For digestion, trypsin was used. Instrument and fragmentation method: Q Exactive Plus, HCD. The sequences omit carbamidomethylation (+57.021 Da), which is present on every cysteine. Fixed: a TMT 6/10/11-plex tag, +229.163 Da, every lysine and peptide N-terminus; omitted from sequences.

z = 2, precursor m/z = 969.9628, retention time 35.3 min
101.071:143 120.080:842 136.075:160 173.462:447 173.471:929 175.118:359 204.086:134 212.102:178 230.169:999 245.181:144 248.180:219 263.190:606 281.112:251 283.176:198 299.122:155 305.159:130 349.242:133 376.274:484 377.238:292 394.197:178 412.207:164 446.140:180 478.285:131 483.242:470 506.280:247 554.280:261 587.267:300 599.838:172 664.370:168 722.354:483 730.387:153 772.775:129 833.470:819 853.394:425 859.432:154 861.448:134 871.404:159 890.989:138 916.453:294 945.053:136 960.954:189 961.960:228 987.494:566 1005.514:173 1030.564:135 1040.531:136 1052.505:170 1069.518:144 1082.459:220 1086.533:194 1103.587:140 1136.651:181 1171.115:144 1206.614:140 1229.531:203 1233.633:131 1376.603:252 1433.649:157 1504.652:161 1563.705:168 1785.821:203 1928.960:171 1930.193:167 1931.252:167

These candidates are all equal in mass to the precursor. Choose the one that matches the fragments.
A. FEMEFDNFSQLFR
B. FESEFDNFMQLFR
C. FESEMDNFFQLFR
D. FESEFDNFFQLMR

FESEMDNFFQLFR, choice C.

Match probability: 0.99
Fragment ions:
230.169 → intact tag
120.080 → Imm-F
722.354 → b(4)
853.394 → b(5)
175.118 → y(1)
377.238 → b(1)
1376.603 → b(9)
506.280 → b(2)
1082.459 → b(7)
1229.531 → b(8)
1086.533 → y(8)
960.954 → precursor-H2O^2
1504.652 → b(10)
1433.649 → y(11)
101.071 → Imm-Q
349.242 → a(1)
478.285 → a(2)
305.159 → y(2)-NH3